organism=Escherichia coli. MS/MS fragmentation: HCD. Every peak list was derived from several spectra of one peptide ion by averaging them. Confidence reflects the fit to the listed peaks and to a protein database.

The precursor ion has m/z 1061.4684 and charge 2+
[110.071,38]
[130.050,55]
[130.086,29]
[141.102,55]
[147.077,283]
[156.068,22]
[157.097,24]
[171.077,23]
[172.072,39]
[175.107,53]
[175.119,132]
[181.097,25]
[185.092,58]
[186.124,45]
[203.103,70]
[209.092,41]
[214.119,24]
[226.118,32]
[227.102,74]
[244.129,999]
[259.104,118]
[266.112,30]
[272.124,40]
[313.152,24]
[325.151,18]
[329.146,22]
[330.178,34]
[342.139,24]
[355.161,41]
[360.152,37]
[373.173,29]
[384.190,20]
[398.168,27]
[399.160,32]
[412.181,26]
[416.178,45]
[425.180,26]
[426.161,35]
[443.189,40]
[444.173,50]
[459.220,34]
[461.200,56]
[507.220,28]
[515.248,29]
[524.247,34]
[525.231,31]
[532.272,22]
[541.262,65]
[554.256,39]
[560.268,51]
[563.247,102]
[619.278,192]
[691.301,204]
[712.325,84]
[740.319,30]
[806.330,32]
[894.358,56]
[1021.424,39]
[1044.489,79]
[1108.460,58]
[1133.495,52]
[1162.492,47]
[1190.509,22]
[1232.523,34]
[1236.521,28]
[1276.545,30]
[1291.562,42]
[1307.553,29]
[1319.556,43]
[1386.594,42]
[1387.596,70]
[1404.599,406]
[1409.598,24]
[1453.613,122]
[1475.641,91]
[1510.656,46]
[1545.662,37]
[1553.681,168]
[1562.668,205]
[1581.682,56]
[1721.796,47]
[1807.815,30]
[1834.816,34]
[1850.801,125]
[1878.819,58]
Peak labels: 147.08 -> y1, 244.13 -> y2, 373.17 -> y3, 541.26 -> y5, 806.33 -> y8, 1021.42 -> y10, 1108.46 -> y11, 1236.52 -> y12, 1307.55 -> y13, 1404.60 -> y14, 1475.64 -> y15, 1562.67 -> y16, 203.10 -> b2, 461.20 -> b5, 560.27 -> b6, 1453.61 -> b15, 1510.66 -> b16, 1581.68 -> b17, 1878.82 -> b20, 130.05 -> y1-NH3, 226.12 -> y2-H2O, 227.10 -> y2-NH3, 355.16 -> y3-H2O, 1386.59 -> y14-H2O, 1545.66 -> y16-NH3, 185.09 -> b2-H2O, 272.12 -> b3-H2O, 329.15 -> b4-H2O, 443.19 -> b5-H2O, 444.17 -> b5-NH3, 175.11 -> a2, 532.27 -> a6, 1553.68 -> a17, 1850.80 -> a20, 172.07 -> internal GN, 186.12 -> internal NV-CO, 214.12 -> internal NV, 259.10 -> internal SGN, 360.15 -> internal TSGN, 384.19 -> internal PAQS, 1387.60 -> y14-H2O M+1
Candidates, best first:
#1 TTSGNVSAPAQSSQDGAPAEPQ plus a sodium ion in place of a proton (+21.982 Da), site not determined, probability 99%
Protein's organism: Escherichia coli